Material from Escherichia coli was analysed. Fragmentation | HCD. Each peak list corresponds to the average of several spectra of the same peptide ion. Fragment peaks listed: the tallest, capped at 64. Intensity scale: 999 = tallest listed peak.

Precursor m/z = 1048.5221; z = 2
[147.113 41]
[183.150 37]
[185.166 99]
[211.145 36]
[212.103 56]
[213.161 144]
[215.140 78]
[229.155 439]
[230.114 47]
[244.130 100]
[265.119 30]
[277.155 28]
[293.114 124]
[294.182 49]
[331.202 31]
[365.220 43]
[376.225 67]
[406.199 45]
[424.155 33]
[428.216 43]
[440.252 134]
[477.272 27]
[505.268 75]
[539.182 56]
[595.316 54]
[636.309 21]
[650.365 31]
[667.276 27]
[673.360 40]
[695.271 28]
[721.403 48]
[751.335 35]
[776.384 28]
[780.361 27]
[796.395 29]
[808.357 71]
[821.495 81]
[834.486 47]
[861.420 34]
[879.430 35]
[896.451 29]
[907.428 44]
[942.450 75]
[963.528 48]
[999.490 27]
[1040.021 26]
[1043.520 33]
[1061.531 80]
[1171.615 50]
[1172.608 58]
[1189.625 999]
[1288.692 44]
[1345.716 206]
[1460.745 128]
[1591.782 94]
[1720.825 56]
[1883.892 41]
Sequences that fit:
1. VLYEMDGVPEELAREAFK [0.99]
Theoretical neutral mass: 2095.0296 Da
Explained intensity: 70%
Cleavages seen: 14 of 17
From protein: Large ribosomal subunit protein uL16 (rplP, P0ADY7)
Order not shown by the fragments: V1-L2, P9-E10, R14-E15
Fragment assignments: [(147.113, "y1"), (294.182, "y2"), (365.220, "y3"), (650.365, "y5"), (721.403, "y6"), (834.486, "y7"), (963.528, "y8"), (1189.625, "y10"), (595.316, "y10^2"), (1288.692, "y11"), (1345.716, "y12"), (673.360, "y12^2"), (1460.745, "y13"), (1591.782, "y14"), (796.395, "y14^2"), (1720.825, "y15"), (1883.892, "y16"), (942.450, "y16^2"), (213.161, "b2"), (376.225, "b3"), (505.268, "b4"), (636.309, "b5"), (751.335, "b6"), (808.357, "b7"), (907.428, "b8"), (277.155, "y2-NH3"), (1171.615, "y10-H2O"), (1172.608, "y10-NH3"), (185.166, "a2"), (477.272, "a4"), (780.361, "a7"), (879.430, "a8"), (1040.021, "precursor-NH3^2"), (265.119, "internal-YE-CO"), (293.114, "internal-YE"), (406.199, "internal-LYE"), (424.155, "internal-YEM"), (539.182, "internal-YEMD")]